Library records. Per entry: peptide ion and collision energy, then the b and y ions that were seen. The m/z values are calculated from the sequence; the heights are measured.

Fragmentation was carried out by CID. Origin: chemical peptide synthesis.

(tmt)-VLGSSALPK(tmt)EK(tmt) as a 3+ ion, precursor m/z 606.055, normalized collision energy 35
-----
• 188.642 — 20 "y1^2"
• 329.239 — 200 "b1"
• 376.276 — 120 "y1"
• 431.792 — 10 "y3^2"
• 442.323 — 140 "b2"
• 480.318 — 1000 "y4^2"
• 499.344 — 40 "b3"
• 505.318 — 50 "y2"
• 536.860 — 160 "y5^2"
• 572.379 — 70 "y6^2"
• 586.376 — 40 "b4"
• 615.895 — 50 "y7^2"
• 656.424 — 110 "b9^2"
• 659.411 — 60 "y8^2"
• 673.408 — 90 "b5"
• 687.922 — 400 "y9^2"
• 720.945 — 190 "b10^2"
• 744.445 — 1000 "b6"
• 857.529 — 260 "b7"
• 862.576 — 20 "y3"
• 959.629 — 240 "y4"
• 1072.713 — 10 "y5"
-----

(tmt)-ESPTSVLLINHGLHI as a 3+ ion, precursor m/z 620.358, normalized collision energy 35
-----
• 269.161 — 128 "y2"
• 288.666 — 23 "y5^2"
• 345.688 — 47 "y6^2"
• 359.213 — 35 "b1"
• 382.245 — 23 "y3"
• 402.230 — 81 "y7^2"
• 439.266 — 93 "y4"
• 446.245 — 58 "b2"
• 458.772 — 93 "y8^2"
• 515.314 — 140 "y9^2"
• 543.298 — 116 "b3"
• 564.848 — 709 "y10^2"
• 576.325 — 756 "y5"
• 608.364 — 81 "y11^2"
• 644.345 — 209 "b4"
• 658.888 — 23 "y12^2"
• 690.368 — 244 "y6"
• 707.414 — 47 "y13^2"
• 710.904 — 116 "b11^2"
• 731.377 — 186 "b5"
• 739.414 — 186 "b12^2"
• 750.930 — 35 "y14^2"
• 795.956 — 1000 "b13^2"
• 803.452 — 337 "y7"
• 830.446 — 349 "b6"
• 864.486 — 163 "b14^2"
• 916.536 — 198 "y8"
• 943.530 — 174 "b7"
• 1029.620 — 58 "y9"
• 1056.614 — 58 "b8"
• 1169.698 — 23 "b9"
-----

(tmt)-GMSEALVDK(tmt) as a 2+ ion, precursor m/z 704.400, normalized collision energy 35
-----
• 287.192 — 60 "b1"
• 376.276 — 1000 "y1"
• 418.232 — 100 "b2"
• 491.303 — 200 "y2"
• 505.264 — 100 "b3"
• 561.307 — 10 "y8^2"
• 590.371 — 280 "y3"
• 634.307 — 460 "b4"
• 774.492 — 260 "y5"
• 818.428 — 370 "b6"
• 903.535 — 90 "y6"
• 917.496 — 250 "b7"
• 990.567 — 170 "y7"
• 1032.523 — 970 "b8"
• 1121.607 — 50 "y8"
-----

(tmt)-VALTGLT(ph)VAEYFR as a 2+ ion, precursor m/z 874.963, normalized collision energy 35
-----
• 322.187 — 30 "y2"
• 329.239 — 170 "b1"
• 400.276 — 200 "b2"
• 483.210 — 50 "y7^2"
• 485.251 — 320 "y3"
• 513.360 — 230 "b3"
• 614.407 — 410 "b4"
• 618.787 — 30 "y10^2"
• 671.429 — 150 "b5"
• 675.329 — 20 "y11^2"
• 685.330 — 550 "y5"
• 710.847 — 60 "y12^2"
• 784.513 — 1000 "b6"
• 965.527 — 80 "b7"
• 1064.595 — 30 "b8"
• 1078.497 — 20 "y8"
• 1135.633 — 210 "b9"
• 1236.566 — 120 "y10"
• 1264.675 — 150 "b10"
• 1349.650 — 60 "y11"
• 1420.687 — 120 "y12"
• 1427.739 — 40 "b11"
• 1574.807 — 60 "b12"
-----

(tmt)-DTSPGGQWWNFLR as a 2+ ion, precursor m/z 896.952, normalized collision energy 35
-----
• 288.203 — 10 "y2"
• 345.197 — 330 "b1"
• 435.271 — 30 "y3"
• 446.245 — 210 "b2"
• 461.240 — 40 "y6^2"
• 533.277 — 460 "b3"
• 549.314 — 100 "y4"
• 630.330 — 20 "b4"
• 687.351 — 60 "b5"
• 724.857 — 10 "y12^2"
• 735.394 — 130 "y5"
• 744.373 — 100 "b6"
• 872.431 — 280 "b7"
• 921.473 — 140 "y6"
• 1049.532 — 50 "y7"
• 1058.510 — 210 "b8"
• 1106.553 — 80 "y8"
• 1163.574 — 90 "y9"
• 1244.590 — 150 "b9"
• 1260.627 — 1000 "y10"
• 1347.659 — 300 "y11"
• 1358.633 — 90 "b10"
• 1448.707 — 440 "y12"
• 1505.701 — 120 "b11"
• 1618.785 — 170 "b12"
-----

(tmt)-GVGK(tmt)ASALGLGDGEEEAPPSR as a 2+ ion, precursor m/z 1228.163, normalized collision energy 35
-----
• 456.257 — 120 "y4"
• 527.294 — 160 "y5"
• 656.336 — 70 "y6"
• 656.921 — 10 "b10^2"
• 742.945 — 30 "b12^2"
• 785.379 — 120 "y7"
• 800.539 — 80 "b4"
• 871.577 — 80 "b5"
• 900.499 — 20 "b15^2"
• 914.421 — 10 "y8"
• 958.609 — 70 "b6"
• 965.020 — 30 "b16^2"
• 971.443 — 1000 "y9"
• 1000.539 — 50 "b17^2"
• 1007.026 — 20 "y18^2"
• 1029.646 — 120 "b7"
• 1035.537 — 50 "y19^2"
• 1085.071 — 30 "y20^2"
• 1086.470 — 40 "y10"
• 1141.107 — 50 "b20^2"
• 1142.730 — 170 "b8"
• 1143.491 — 130 "y11"
• 1199.751 — 70 "b9"
• 1256.575 — 40 "y12"
• 1312.835 — 80 "b10"
• 1313.597 — 170 "y13"
• 1369.857 — 30 "b11"
• 1426.681 — 70 "y14"
• 1484.884 — 890 "b12"
• 1497.718 — 50 "y15"
• 1541.905 — 20 "b13"
• 1584.750 — 80 "y16"
• 1655.787 — 70 "y17"
• 1670.948 — 70 "b14"
• 1799.990 — 40 "b15"
• 1929.033 — 70 "b16"
• 2000.070 — 90 "b17"
-----

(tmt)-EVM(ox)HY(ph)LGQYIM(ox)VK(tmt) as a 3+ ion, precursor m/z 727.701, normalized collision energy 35
-----
• 311.693 — 20 "y3^2"
• 359.213 — 30 "b1"
• 368.235 — 30 "y4^2"
• 371.691 — 40 "b4^2"
• 376.276 — 340 "y1"
• 449.767 — 30 "y5^2"
• 458.281 — 30 "b2"
• 475.344 — 270 "y2"
• 493.206 — 210 "b5^2"
• 513.796 — 20 "y6^2"
• 542.307 — 30 "y7^2"
• 549.748 — 250 "b6^2"
• 578.259 — 120 "b7^2"
• 598.849 — 30 "y8^2"
• 605.317 — 60 "b3"
• 622.380 — 520 "y3"
• 642.288 — 1000 "b8^2"
• 720.364 — 10 "y9^2"
• 735.464 — 190 "y4"
• 742.376 — 50 "b4"
• 780.362 — 200 "b10^2"
• 788.893 — 30 "y10^2"
• 853.880 — 400 "b11^2"
• 862.411 — 20 "y11^2"
• 898.527 — 190 "y5"
• 903.414 — 130 "b12^2"
• 911.945 — 20 "y12^2"
• 985.405 — 40 "b5"
• 1026.586 — 40 "y6"
• 1083.607 — 110 "y7"
• 1098.489 — 40 "b6"
• 1155.511 — 50 "b7"
• 1196.691 — 40 "y8"
• 1283.569 — 60 "b8"
• 1446.633 — 20 "b9"
-----

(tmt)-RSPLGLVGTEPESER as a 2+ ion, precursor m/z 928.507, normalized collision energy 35
-----
• 304.162 — 10 "y2"
• 386.271 — 120 "b1"
• 391.194 — 290 "y3"
• 452.704 — 10 "y8^2"
• 473.303 — 100 "b2"
• 476.811 — 10 "b7^2"
• 505.321 — 30 "b8^2"
• 520.236 — 10 "y4"
• 555.845 — 40 "b9^2"
• 570.356 — 10 "b3"
• 587.291 — 10 "y11^2"
• 617.289 — 1000 "y5"
• 620.367 — 110 "b10^2"
• 643.833 — 10 "y12^2"
• 668.893 — 30 "b11^2"
• 683.440 — 50 "b4"
• 733.414 — 110 "b12^2"
• 735.875 — 20 "y14^2"
• 740.462 — 60 "b5"
• 746.332 — 50 "y6"
• 776.930 — 70 "b13^2"
• 841.452 — 330 "b14^2"
• 847.379 — 60 "y7"
• 853.546 — 140 "b6"
• 904.401 — 300 "y8"
• 952.614 — 130 "b7"
• 1003.469 — 90 "y9"
• 1009.636 — 50 "b8"
• 1110.683 — 80 "b9"
• 1116.553 — 40 "y10"
• 1173.575 — 90 "y11"
• 1239.726 — 840 "b10"
• 1286.659 — 30 "y12"
• 1383.711 — 370 "y13"
• 1465.821 — 250 "b12"
• 1470.743 — 300 "y14"
• 1552.853 — 20 "b13"
• 1681.896 — 280 "b14"
-----

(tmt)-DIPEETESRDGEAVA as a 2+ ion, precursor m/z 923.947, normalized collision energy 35
-----
• 345.197 — 855 "b1"
• 359.180 — 10 "y7^2"
• 458.281 — 587 "b2"
• 467.217 — 10 "y9^2"
• 555.334 — 31 "b3"
• 582.262 — 10 "y11^2"
• 643.825 — 82 "b9^2"
• 646.784 — 10 "y12^2"
• 684.377 — 278 "b4"
• 695.310 — 21 "y13^2"
• 701.338 — 598 "b10^2"
• 717.353 — 21 "y7"
• 729.849 — 21 "b11^2"
• 751.852 — 144 "y14^2"
• 794.370 — 412 "b12^2"
• 804.385 — 464 "y8"
• 813.419 — 351 "b5"
• 829.889 — 330 "b13^2"
• 879.423 — 526 "b14^2"
• 914.467 — 155 "b6"
• 933.427 — 31 "y9"
• 1034.475 — 237 "y10"
• 1043.509 — 330 "b7"
• 1130.542 — 31 "b8"
• 1163.517 — 175 "y11"
• 1286.643 — 21 "b9"
• 1292.560 — 31 "y12"
• 1389.613 — 1000 "y13"
• 1502.697 — 299 "y14"
-----

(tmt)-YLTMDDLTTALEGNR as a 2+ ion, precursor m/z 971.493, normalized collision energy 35
-----
• 346.183 — 175 "y3"
• 380.701 — 12 "y7^2"
• 393.234 — 387 "b1"
• 431.225 — 12 "y8^2"
• 475.226 — 100 "y4"
• 487.767 — 25 "y9^2"
• 506.318 — 387 "b2"
• 545.280 — 38 "y10^2"
• 588.310 — 137 "y5"
• 602.794 — 62 "y11^2"
• 607.365 — 288 "b3"
• 668.314 — 25 "y12^2"
• 718.838 — 38 "y13^2"
• 738.406 — 188 "b4"
• 760.395 — 363 "y7"
• 775.380 — 38 "y14^2"
• 853.433 — 1000 "b5"
• 861.442 — 225 "y8"
• 974.527 — 262 "y9"
• 1081.544 — 162 "b7"
• 1089.553 — 850 "y10"
• 1182.591 — 137 "b8"
• 1204.580 — 262 "y11"
• 1283.639 — 75 "b9"
• 1335.621 — 275 "y12"
• 1354.676 — 125 "b10"
• 1436.669 — 488 "y13"
• 1467.760 — 150 "b11"
• 1549.753 — 387 "y14"
• 1596.803 — 250 "b12"
• 1653.824 — 25 "b13"
• 1767.867 — 125 "b14"
-----

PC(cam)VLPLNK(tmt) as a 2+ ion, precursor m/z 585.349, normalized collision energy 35
-----
• 258.091 — 80 "b2"
• 350.731 — 10 "y4^2"
• 357.159 — 270 "b3"
• 376.276 — 1000 "y1"
• 407.273 — 40 "y5^2"
• 456.808 — 10 "y6^2"
• 470.243 — 420 "b4"
• 490.319 — 70 "y2"
• 536.823 — 60 "y7^2"
• 567.296 — 120 "b5"
• 603.403 — 30 "y3"
• 680.380 — 30 "b6"
• 700.456 — 960 "y4"
• 794.423 — 120 "b7"
• 813.540 — 180 "y5"
• 912.608 — 90 "y6"
-----

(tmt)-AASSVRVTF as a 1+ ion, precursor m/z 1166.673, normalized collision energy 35
-----
• 372.244 — 100 "b2"
• 459.276 — 150 "b3"
• 522.303 — 50 "y4"
• 546.308 — 290 "b4"
• 621.372 — 100 "y5"
• 645.377 — 340 "b5"
• 708.404 — 70 "y6"
• 795.436 — 80 "y7"
• 801.478 — 640 "b6"
• 866.473 — 90 "y8"
• 900.546 — 160 "b7"
• 1001.594 — 1000 "b8"
-----